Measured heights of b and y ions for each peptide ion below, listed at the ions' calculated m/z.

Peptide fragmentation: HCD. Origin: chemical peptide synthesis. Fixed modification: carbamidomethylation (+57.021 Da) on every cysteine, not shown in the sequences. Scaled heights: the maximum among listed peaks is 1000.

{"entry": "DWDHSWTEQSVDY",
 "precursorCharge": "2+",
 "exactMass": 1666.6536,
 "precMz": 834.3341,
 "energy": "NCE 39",
 "masses": [182.081,297.108,302.114,414.159,417.140,554.199,641.231,827.311,928.358,1057.401,1185.460],
 "heights": [877,696,87,33,75,744,1000,287,221,197,54],
 "ann": ["y1+","y2+","b2+","b6++","b3+","b4+","b5+","b6+","b7+","b8+","b9+"]}

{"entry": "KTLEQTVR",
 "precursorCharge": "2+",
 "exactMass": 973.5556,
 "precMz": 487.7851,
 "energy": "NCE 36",
 "masses": [175.119,230.150,274.187,375.235,503.294,632.336,745.420,846.468],
 "heights": [505,51,28,75,317,355,801,1000],
 "ann": ["y1+","b2+","y2+","y3+","y4+","y5+","y6+","y7+"]}

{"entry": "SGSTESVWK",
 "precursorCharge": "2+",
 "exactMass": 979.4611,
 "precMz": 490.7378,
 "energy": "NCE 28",
 "masses": [145.061,147.113,232.093,333.192,418.711,432.261,447.222,519.293,648.335,749.383,836.415,893.436],
 "heights": [851,1000,272,555,135,113,153,457,797,811,869,458],
 "ann": ["b2+","y1+","b3+","y2+","y7++","y3+","y8++","y4+","y5+","y6+","y7+","y8+"]}

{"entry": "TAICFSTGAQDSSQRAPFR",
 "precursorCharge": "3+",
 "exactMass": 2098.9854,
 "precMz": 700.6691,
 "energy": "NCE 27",
 "masses": [173.092,286.176,446.207,474.754,593.275,596.297,631.815,660.326,680.307,710.850,754.366,827.900,907.916,948.501,964.458],
 "heights": [167,85,48,82,15,26,43,223,14,204,588,761,1000,29,279],
 "ann": ["b2+","b3+","b4+","y8++","b5+","y10++","y11++","y12++","b6+","y13++","y14++","y15++","y16++","y8+","y17++"]}

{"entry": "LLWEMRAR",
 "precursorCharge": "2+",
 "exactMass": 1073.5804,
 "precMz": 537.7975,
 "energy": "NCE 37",
 "masses": [175.119,227.175,246.156,267.152,331.674,402.257,413.255,424.713,481.255,533.298,542.297,662.340,829.439,848.420,900.476,961.504],
 "heights": [784,325,195,642,91,43,42,1000,948,299,85,326,185,701,41,147],
 "ann": ["y1+","b2+","y2+","y4++","y5++","y3+","b3+","y6++","y7++","y4+","b4+","y5+","b6+","y6+","b7+","y7+"]}

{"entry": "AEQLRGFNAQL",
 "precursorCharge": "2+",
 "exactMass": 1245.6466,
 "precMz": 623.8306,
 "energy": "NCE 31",
 "masses": [132.102,201.087,260.160,329.146,494.254,802.421,916.464,987.501],
 "heights": [255,385,219,214,325,350,1000,954],
 "ann": ["y1+","b2+","y2+","b3+","b9++","b7+","b8+","b9+"]}

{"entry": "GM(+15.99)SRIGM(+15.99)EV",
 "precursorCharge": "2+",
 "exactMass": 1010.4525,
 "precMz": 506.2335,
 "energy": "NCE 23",
 "masses": [118.086,205.064,247.129,383.173,394.164,447.694,448.197,451.186,561.281,564.270,618.303,720.371,765.338,807.403,894.381],
 "heights": [149,322,218,208,77,1000,675,104,308,114,187,58,640,676,429],
 "ann": ["y1+","b2+","y2+","b7++","y3+","b8++","b4+","y4+","b5+","y5+","b6+","y6+","b7+","y7+","b8+"]}

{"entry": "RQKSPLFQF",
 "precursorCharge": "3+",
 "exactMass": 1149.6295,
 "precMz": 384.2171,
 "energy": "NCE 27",
 "masses": [166.086,250.651,285.167,299.177,355.719,413.262,429.253,493.283,500.294,710.431],
 "heights": [1000,51,51,118,681,100,530,129,141,122],
 "ann": ["y1+","b4++","b2+","b5++","b6++","b3+","b7++","b8++","b4+","b6+"]}